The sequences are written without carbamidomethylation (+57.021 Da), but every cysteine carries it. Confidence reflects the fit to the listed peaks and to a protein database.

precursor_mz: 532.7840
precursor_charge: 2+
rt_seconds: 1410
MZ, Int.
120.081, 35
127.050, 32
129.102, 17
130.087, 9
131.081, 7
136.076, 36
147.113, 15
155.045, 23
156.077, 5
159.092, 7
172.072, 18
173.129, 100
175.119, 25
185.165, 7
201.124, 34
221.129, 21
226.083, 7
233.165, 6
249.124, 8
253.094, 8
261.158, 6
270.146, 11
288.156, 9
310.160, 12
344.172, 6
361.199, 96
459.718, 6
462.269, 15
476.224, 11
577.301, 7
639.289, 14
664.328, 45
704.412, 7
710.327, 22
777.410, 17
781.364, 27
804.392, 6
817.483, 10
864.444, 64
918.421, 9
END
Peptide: SLSISDSSIR (99%)
Formula: C43H77N13O18; Calculated monoisotopic mass: 1063.5510 Da; Precursor mass error: +2.3 ppm; Explained intensity: 40%; Backbone bonds with an ion: 6 of 9; Stretches of unproven order: S1-L2, S7-I9
Fragment ions: 173.13: a2 | 864.44: y8 | 664.33: y6 | 201.12: b2 | 175.12: y1 | 777.41: y7 | 462.27: y4 | 270.15: b3-H2O | 288.16: b3 | 577.30: y5

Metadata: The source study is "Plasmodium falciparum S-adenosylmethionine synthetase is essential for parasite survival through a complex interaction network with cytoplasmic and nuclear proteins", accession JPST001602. Enzyme: trypsin. The peptide ions were fragmented by HCD.